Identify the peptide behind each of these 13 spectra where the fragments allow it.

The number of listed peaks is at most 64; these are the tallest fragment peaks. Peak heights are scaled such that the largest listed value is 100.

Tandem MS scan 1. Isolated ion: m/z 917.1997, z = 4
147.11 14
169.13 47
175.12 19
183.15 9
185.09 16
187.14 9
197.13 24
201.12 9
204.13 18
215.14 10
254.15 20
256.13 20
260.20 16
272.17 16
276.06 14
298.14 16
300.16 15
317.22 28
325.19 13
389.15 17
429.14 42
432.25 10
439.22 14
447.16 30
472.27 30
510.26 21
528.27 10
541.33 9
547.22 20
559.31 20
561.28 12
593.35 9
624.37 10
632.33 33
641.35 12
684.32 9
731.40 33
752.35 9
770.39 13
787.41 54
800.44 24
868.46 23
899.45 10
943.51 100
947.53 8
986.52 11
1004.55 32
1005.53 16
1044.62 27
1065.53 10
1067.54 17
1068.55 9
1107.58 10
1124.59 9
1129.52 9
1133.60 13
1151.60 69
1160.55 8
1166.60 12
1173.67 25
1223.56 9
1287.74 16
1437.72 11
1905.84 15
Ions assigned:
147.11	y1
260.20	y2
472.27	y4
559.31	y5
943.51	y9
276.06	b2
389.15	b3
Match: DC[+57.0215]LAFC[+57.0215]TEPVFASLANVLGNWENLPSSISPDIK picked at isotope +1
ID confidence: long shot
Not ruled out: DC[+57.0215]LAFC[+57.0215]TEPVFASLANVLGN[+0.9840]WENLPSSISPDIK [long shot]; DC[+57.0215]LAFC[+57.0215]TEPVFASLAN[+0.9840]VLGNWENLPSSISPDIK [long shot]; DC[+57.0215]LAFC[+57.0215]TEPVFASLANVLGNWEN[+0.9840]LPSSISPDIK [long shot]

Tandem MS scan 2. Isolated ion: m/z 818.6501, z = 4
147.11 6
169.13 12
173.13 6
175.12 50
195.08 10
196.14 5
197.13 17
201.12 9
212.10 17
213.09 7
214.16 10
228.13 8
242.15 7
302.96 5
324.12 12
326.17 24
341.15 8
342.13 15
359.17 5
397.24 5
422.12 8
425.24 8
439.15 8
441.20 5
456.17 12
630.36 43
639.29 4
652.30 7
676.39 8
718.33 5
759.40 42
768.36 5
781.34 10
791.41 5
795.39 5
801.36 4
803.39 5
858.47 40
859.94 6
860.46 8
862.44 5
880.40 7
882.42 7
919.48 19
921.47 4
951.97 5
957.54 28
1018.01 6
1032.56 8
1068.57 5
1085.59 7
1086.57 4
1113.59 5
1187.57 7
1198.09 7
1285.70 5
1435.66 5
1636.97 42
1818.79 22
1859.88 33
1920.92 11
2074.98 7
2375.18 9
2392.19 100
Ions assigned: -
Match: no reliable match

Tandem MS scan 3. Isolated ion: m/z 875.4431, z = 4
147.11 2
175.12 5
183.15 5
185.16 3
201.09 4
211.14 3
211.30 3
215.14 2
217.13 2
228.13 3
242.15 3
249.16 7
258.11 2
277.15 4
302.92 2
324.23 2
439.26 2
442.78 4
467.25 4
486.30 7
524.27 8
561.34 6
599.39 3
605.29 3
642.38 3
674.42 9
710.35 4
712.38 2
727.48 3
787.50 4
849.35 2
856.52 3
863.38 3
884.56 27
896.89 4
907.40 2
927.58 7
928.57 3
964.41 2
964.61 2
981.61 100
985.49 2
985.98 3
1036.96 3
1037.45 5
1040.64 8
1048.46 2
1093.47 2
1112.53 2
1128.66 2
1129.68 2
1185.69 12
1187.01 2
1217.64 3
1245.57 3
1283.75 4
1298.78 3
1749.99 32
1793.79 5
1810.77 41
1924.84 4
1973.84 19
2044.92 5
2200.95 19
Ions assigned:
175.12	y1
561.34	y5
674.42	y6
787.50	y7
884.56	y8
442.78	y8++
981.61	y9
1128.66	y10
1185.69	y11
1298.78	y12
277.15	b2
605.29	b6
1810.77	b18
1973.84	b19
2200.95	b21
1793.79	b18-NH3
249.16	a2
183.15	PL-CO internal
201.09	AE internal
211.14	PL internal
228.13	VQ internal
242.15	QI internal
258.11	AEG internal
Match: LYAEGAIGPSTNESPGIDYVQIGFPPLLSIVSR and a potassium ion in place of a proton (+37.956 Da), position not fixed by the fragments
ID confidence: toss-up

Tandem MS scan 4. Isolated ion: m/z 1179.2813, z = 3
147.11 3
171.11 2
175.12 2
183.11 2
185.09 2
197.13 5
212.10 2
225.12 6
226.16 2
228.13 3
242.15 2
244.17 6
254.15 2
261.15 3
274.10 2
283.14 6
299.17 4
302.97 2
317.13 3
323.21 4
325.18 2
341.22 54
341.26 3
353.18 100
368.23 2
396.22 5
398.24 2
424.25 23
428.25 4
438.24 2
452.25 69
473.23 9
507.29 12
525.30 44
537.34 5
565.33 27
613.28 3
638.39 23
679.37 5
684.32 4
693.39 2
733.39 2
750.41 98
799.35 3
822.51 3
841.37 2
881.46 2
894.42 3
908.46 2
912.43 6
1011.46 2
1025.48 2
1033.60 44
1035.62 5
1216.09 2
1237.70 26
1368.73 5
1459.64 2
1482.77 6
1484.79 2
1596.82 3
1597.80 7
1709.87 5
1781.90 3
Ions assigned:
147.11	y1
244.17	y2
341.22	y3
171.11	y3++
428.25	y4
525.30	y5
638.39	y6
822.51	y8
1033.60	y10
1237.70	y12
1368.73	y13
1482.77	y14
1596.82	y15
242.15	b2
226.16	y2-H2O
323.21	y3-H2O
507.29	y5-H2O
254.15	y5-H2O++
225.12	b2-NH3
353.18	b3-NH3
452.25	b4-NH3
565.33	b5-NH3
679.37	b6-NH3
750.41	b7-NH3
185.09	PS internal
212.10	PN internal
228.13	QV internal
274.10	DGT internal
283.14	PNA internal
299.17	INA internal
396.22	PNAI internal
398.24	VINA internal
613.28	PDGTLE internal
Match: QLQVINAM[+15.9949]IDPDGTLEALNNMGFPNAILPSPPK picked at isotope +1
ID confidence: likely
Not ruled out: QLQVINAM[+15.9949]IDPDGTLEALN[+0.9840]NMGFPNAILPSPPK [long shot]; QLQVINAMIDP[+15.9949]DGTLEALNNMGFPNAILPSPPK picked at isotope +1 [long shot]

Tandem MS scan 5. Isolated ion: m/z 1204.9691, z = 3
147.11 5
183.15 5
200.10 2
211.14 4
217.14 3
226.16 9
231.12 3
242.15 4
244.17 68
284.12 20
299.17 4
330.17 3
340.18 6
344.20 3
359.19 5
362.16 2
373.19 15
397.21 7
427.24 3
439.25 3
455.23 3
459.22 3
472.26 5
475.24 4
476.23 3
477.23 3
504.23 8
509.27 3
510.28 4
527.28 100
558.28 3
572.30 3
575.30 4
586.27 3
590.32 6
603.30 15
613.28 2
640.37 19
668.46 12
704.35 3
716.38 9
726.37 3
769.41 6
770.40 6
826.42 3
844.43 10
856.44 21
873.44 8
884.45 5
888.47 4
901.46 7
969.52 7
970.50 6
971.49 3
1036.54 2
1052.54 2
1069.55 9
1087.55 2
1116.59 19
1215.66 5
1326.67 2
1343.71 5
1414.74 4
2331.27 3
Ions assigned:
147.11	y1
244.17	y2
359.19	y3
527.28	y5
640.37	y6
769.41	y7
856.44	y8
969.52	y9
1116.59	y10
1215.66	y11
1343.71	y12
1414.74	y13
373.19	b3
504.23	b4
603.30	b5
716.38	b6
844.43	b7
901.46	b8
1087.55	b10
226.16	y2-H2O
509.27	y5-H2O
1326.67	y12-NH3
586.27	b5-NH3
826.42	b7-H2O
884.45	b8-NH3
970.50	b9-H2O
1069.55	b10-H2O
217.14	a2
476.23	a4
575.30	a5
183.15	IP-CO internal
200.10	AQ internal
211.14	IP internal
231.12	MV internal
242.15	LQ internal
284.12	PAD internal
299.17	LQG internal
340.18	EIP internal
344.20	MVL internal
397.21	IPAD internal
472.26	LQMV internal
477.23	FLSE internal
Match: MLQMVLQGSVGTTVNQGP[+15.9949]LEVAQVFLSEIPADPK
ID confidence: near certain
Residues the ladder does not order: M1-Q3, S9-V10, G11-V21, P30-A31

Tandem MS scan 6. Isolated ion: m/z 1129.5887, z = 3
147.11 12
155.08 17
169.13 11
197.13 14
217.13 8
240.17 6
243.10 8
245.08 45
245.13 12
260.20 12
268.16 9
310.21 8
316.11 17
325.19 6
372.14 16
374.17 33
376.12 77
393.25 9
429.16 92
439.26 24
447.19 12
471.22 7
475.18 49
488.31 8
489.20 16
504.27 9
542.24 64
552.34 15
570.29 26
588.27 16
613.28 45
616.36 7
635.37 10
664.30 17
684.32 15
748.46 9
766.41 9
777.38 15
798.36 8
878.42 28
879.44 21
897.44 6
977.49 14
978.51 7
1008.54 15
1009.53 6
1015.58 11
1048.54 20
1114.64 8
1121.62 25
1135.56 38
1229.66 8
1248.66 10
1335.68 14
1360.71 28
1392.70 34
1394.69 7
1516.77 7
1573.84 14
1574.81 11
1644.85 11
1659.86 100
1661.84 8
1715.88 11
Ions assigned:
147.11	y1
260.20	y2
504.27	y4
664.30	y5
777.38	y6
878.42	y7
977.49	y8
1048.54	y9
1135.56	y10
1248.66	y11
1335.68	y12
1392.70	y13
1659.86	y16
245.08	b2
376.12	b3
475.18	b4
588.27	b5
447.19	a4
155.08	PG internal
169.13	VP-CO internal
197.13	VP internal
217.13	PF-CO internal
243.10	EP[+15.9949] internal
245.13	PF internal
268.16	IPG internal
310.21	VLP internal
325.19	PGIG internal
374.17	PFE internal
439.26	PVLE internal
552.34	PVLEI internal
Match: DEMVLPFEP[+15.9949]VPVLEIPGIGSLSAVTLC[+57.0215]DELK picked at isotope +3
ID confidence: long shot
Not ruled out: DEMVLPFEPVP[+15.9949]VLEIPGIGSLSAVTLC[+57.0215]DELK picked at isotope +3 [long shot]; DEMVLP[+15.9949]FEPVPVLEIPGIGSLSAVTLC[+57.0215]DELK picked at isotope +3 [long shot]

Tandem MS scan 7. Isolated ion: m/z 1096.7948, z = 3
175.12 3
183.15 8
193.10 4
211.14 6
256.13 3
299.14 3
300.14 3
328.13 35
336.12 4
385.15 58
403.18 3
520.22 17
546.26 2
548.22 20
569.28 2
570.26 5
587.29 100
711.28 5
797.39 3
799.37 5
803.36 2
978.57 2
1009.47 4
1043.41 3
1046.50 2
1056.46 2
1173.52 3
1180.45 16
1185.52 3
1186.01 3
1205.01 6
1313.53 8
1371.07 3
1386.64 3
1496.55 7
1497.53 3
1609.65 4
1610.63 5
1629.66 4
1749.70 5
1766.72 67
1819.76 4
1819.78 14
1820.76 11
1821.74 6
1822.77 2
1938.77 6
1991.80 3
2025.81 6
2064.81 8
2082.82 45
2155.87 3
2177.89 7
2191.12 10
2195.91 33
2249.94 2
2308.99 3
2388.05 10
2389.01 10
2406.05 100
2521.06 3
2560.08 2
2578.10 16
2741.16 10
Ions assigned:
175.12	y1
587.29	y6
799.37	y8
1056.46	y10
1313.53	y12
1629.66	y14
1766.72	y15
1938.77	y17
2025.81	y18
2082.82	y19
2195.91	y20
2308.99	y21
2406.05	y22
2521.06	y23
2578.10	y24
2741.16	y25
1371.07	y25++
328.13	b3
385.15	b4
548.22	b5
711.28	b6
569.28	y6-H2O
570.26	y6-NH3
1749.70	y15-NH3
2064.81	y19-H2O
2177.89	y20-H2O
2388.05	y22-H2O
2389.01	y22-NH3
2560.08	y24-H2O
300.14	a3
520.22	a5
183.15	PI-CO internal
211.14	PI internal
336.12	YGD internal
Match: C[+39.9949]LAGYYGDPIIGSGDHC[+57.0215]RPC[+57.0215]PC[+57.0215]PDGPNSGR
ID confidence: likely

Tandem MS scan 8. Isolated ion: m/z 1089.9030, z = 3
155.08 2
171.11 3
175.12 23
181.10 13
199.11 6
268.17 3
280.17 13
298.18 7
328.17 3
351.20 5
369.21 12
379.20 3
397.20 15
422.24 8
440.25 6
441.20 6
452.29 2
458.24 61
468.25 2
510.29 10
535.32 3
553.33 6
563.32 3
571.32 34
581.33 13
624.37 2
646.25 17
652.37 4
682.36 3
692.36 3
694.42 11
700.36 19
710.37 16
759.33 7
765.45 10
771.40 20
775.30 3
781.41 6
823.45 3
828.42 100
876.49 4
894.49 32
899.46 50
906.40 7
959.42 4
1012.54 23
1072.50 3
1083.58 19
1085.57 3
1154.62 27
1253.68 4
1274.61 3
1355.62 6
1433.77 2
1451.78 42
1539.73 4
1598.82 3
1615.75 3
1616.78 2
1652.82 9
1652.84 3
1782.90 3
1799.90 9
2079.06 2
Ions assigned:
175.12	y1
181.10	y3++
458.24	y4
571.32	y5
700.36	y6
771.40	y7
828.42	y8
899.46	y9
1012.54	y10
1083.58	y11
1154.62	y12
1253.68	y13
1451.78	y15
452.29	b5
581.33	b6
694.42	b7
765.45	b8
894.49	b9
1433.77	y15-H2O
563.32	b6-H2O
876.49	b9-H2O
155.08	PG internal
171.11	GL internal
199.11	PT internal
268.17	PGL internal
280.17	PTV-H2O internal
298.18	PTV internal
369.21	PTVA internal
440.25	PTVAA internal
510.29	PGLEI internal
Match: LAPGLEIAEPTSNM[+15.9949]DLFPTVAALAGAELPADR picked at isotope +1
ID confidence: likely
Not ruled out: LAPGLEIAEPTSN[+0.9840]M[+15.9949]DLFPTVAALAGAELPADR [long shot]
Protein: Steryl-sulfatase (LOC113838854, A0A9J7K1Z7)

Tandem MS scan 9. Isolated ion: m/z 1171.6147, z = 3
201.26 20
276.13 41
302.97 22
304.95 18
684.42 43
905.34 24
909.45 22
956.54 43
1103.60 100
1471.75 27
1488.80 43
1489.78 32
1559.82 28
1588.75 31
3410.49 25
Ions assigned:
684.42	y6
956.54	y9
1103.60	y10
1488.80	y15
1559.82	y16
1471.75	y15-NH3
276.13	FGA internal
Match: GENPNKPM[+15.9949]NPLVTGVFGAIAGAASVFGNTPLDVIK picked at isotope +1
ID confidence: toss-up
Not ruled out: GEN[+0.9840]PNKPM[+15.9949]NPLVTGVFGAIAGAASVFGNTPLDVIK [long shot]; GENPN[+0.9840]KPM[+15.9949]NPLVTGVFGAIAGAASVFGNTPLDVIK [long shot]

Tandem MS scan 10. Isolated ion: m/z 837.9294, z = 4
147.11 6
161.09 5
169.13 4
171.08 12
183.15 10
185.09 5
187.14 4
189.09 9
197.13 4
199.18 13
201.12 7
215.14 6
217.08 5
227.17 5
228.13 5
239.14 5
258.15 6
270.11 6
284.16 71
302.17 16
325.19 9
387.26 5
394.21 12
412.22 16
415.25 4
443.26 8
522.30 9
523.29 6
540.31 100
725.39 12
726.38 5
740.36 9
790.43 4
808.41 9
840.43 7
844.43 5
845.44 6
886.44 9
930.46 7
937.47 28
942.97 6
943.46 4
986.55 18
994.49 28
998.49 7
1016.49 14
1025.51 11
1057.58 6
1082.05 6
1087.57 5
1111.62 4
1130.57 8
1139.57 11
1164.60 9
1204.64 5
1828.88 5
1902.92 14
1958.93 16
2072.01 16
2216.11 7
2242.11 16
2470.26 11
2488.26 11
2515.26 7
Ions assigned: -
Match: unknown

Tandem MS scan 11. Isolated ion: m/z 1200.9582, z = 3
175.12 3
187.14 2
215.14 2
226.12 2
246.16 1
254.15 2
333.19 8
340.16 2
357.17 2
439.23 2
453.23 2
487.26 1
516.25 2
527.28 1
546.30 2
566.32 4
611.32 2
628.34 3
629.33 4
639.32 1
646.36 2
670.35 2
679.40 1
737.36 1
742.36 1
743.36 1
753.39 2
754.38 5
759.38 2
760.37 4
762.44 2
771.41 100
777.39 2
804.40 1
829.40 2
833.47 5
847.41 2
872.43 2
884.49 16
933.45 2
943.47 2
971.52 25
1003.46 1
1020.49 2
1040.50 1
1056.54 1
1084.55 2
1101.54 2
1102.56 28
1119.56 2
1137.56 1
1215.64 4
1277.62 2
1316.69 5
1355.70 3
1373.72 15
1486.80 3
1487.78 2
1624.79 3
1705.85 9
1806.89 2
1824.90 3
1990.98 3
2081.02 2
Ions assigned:
175.12	y1
246.16	y2
333.19	y3
546.30	y5
771.41	y7
884.49	y8
971.52	y9
1102.56	y10
1215.64	y11
1316.69	y12
1373.72	y13
1486.80	y14
215.14	b2
646.36	b6
754.38	y7-NH3
1084.55	y10-H2O
1355.70	y13-H2O
516.25	b5-NH3
628.34	b6-H2O
629.33	b6-NH3
187.14	a2
226.12	PQ internal
340.16	PQN internal
439.23	PQNV internal
Match: TLFGNLM[+15.9949]SSSVSALDTVTTTALGTLMSIPQNVSAR picked at isotope +1
ID confidence: toss-up
Not ruled out: TLFGNLMSSSVSALDTVTTTALGTLM[+15.9949]SIPQNVSAR picked at isotope +1 [toss-up]
Protein: Kinesin-like protein KIF11 (LOC113839111, A0A9J7HDL4)

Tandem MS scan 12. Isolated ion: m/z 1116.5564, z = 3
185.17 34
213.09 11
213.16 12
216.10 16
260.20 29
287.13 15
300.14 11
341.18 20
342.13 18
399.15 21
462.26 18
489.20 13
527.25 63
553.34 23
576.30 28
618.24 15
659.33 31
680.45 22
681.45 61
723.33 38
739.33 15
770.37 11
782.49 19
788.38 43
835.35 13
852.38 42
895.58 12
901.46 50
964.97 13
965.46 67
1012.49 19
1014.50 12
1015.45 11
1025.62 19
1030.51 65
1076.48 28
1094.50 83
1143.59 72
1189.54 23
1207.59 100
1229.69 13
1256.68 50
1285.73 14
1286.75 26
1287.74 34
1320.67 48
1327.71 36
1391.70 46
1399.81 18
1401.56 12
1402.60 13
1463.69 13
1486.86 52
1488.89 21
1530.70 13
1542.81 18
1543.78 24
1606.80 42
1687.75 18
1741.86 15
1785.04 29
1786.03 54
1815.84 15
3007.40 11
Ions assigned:
260.20	y2
462.26	y4
576.30	y5
723.33	y6
852.38	y7
965.46	y8
1094.50	y9
1207.59	y10
1320.67	y11
1391.70	y12
1606.80	y14
3007.40	y27
213.16	b2
553.34	b5
1741.86	b16
1014.50	b19++
659.33	y6-CH4SO
788.38	y7-CH4SO
835.35	y7-NH3
901.46	y8-CH4SO
1030.51	y9-CH4SO
1076.48	y9-H2O
1143.59	y10-CH4SO
1256.68	y11-CH4SO
1327.71	y12-CH4SO
1542.81	y14-CH4SO
185.17	a2
287.13	SQA internal
341.18	KPN[+0.9840] internal
342.13	PDE internal
399.15	PN[+0.9840]GE internal
489.20	PDEF internal
527.25	PN[+0.9840]GEK internal
618.24	PDEFE internal
Match: IVKPN[+0.9840]GEKPDEFESGISQALLELEM[+15.9949]NSDLK
ID confidence: very likely
Residues the ladder does not order: I1-V2, P4-N5, G6-I16, S17-Q18, S27-D28, L29-K30

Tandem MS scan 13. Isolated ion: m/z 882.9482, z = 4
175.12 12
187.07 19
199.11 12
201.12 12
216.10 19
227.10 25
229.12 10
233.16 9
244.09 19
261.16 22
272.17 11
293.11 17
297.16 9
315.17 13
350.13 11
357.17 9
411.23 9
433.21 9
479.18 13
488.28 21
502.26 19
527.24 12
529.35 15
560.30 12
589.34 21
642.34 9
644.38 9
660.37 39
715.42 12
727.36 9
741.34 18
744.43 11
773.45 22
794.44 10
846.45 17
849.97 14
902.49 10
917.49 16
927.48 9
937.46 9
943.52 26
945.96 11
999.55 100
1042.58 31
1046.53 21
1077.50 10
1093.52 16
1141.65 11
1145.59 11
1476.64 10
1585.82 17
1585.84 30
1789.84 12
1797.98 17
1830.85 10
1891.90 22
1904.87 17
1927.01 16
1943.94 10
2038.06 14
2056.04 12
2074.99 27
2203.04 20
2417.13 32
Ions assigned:
261.16	y3
488.28	y6
589.34	y7
660.37	y8
773.45	y9
902.49	y10
999.55	y11
1585.82	y17
187.07	b2
244.09	b3
727.36	b8
1830.85	b19
1943.94	b20
2203.04	b23
2417.13	b25
642.34	y8-H2O
216.10	a3
315.17	GISG internal
527.24	PGISGD internal
Match: GEGVGIDVTLPTGEVTLPGISGDVDLPEIATGGLGGK and a potassium ion in place of a proton (+37.956 Da), position not fixed by the fragments
ID confidence: toss-up

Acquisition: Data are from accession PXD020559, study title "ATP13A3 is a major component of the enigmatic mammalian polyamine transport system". Taxonomy: Cricetulus griseus. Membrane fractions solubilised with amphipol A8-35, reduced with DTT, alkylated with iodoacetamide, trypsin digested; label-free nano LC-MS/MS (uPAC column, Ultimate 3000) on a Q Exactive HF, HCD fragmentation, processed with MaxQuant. Protease used: trypsin. For these measurements the instrument was Q Exactive HF. These are deconvoluted peaks, so an ion of higher charge, the precursor included, can appear at its 1+ m/z.